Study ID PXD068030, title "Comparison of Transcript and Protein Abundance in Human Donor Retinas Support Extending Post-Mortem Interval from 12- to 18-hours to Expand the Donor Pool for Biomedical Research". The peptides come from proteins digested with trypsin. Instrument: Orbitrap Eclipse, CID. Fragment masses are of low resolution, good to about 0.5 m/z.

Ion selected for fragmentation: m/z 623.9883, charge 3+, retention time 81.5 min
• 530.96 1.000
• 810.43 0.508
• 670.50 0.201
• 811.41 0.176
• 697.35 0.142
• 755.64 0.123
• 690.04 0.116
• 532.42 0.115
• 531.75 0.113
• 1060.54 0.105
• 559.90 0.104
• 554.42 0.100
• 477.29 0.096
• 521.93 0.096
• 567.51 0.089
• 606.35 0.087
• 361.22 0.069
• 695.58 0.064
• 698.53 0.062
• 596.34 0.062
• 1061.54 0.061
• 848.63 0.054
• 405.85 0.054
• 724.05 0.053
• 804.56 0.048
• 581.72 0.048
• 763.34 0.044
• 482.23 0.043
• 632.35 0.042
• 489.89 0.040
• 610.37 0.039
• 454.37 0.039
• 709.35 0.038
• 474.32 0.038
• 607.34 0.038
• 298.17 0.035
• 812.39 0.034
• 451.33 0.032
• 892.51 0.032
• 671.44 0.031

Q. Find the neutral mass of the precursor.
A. 1868.943 Da, found by subtracting 1.00728 from the m/z and multiplying the difference by 3.

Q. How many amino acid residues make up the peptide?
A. A total of 13 residues.

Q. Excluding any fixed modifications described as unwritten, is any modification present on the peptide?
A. Yes, a TMTpro tag on the N-terminus.

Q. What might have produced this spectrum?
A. [TMTpro]-NYDIPAEMTGLWR
Probability correct: 99%
Runners-up: n/a

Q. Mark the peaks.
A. y2 = 361.22, y3 = 474.32, y8^2 = 482.23, b6^2 = 489.89, y9-H2O^2 = 521.93, y9^2 = 530.96, b7^2 or a2 = 554.42, y5 = 632.35, b9^2 = 670.50, b10-H2O^2 = 690.04, b3 = 697.35, b3+i = 698.53, b11^2 = 755.64, y6 = 763.34, b4 = 810.43, b4+i = 811.41, b12^2 = 848.63, y7 = 892.51, y9 = 1060.54, y9+i = 1061.54

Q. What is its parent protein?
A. Chloride intracellular channel protein 5 (CLIC5, Q9NZA1), residues 363 to 375.

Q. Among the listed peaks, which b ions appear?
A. b3, b4, b6, b9, b11 and b12.